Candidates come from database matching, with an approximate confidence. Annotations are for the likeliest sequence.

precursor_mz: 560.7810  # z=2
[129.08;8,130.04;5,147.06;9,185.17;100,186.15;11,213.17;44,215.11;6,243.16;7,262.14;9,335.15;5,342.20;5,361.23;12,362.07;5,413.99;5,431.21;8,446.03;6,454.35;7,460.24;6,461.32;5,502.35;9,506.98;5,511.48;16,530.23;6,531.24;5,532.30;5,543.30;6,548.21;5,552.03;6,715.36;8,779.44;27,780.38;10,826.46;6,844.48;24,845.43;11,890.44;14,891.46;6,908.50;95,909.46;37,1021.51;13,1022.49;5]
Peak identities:
y1 +K 147.06
y2 +D 262.14
y3 +V 361.23
y4 +V 460.24
y7 +GM(ox)D 779.44
y8 +E 908.50
y9 +I 1021.51
y9++ 511.48
b2 +VI 213.17
b3 +E 342.20
y1-H2O 129.08
y8-H2O 890.44
y9-H2O++ 502.35
a2 185.17
parent-H2O++ 552.03
y7 M+1 780.38
y8 M+1 909.46
y9 M+1 1022.49
Top candidate: VIEGM(ox)DVVDK [0.99]
Intensity explained: 73%; Bonds covered: 7 of 9; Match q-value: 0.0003; Stretches of unproven order: G4-D6

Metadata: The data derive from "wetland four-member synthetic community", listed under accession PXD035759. Conditions of this sample: organism: Ruminiclostridium cellulolyticum + Desulfovibrio vulgaris + Methanospirillum hungatei + Methanosaeta concilii; strain: H10 + Hildenborough + JF-1 + GP6; material: cells (quad-culture cell pellet); medium: modified VM medium with 10 g/L cellulose. Proteins were cut into peptides with trypsin. Spectra were acquired by HCD fragmentation; the instrument was LTQ Orbitrap Elite. Fragment tolerance: 0.5 m/z.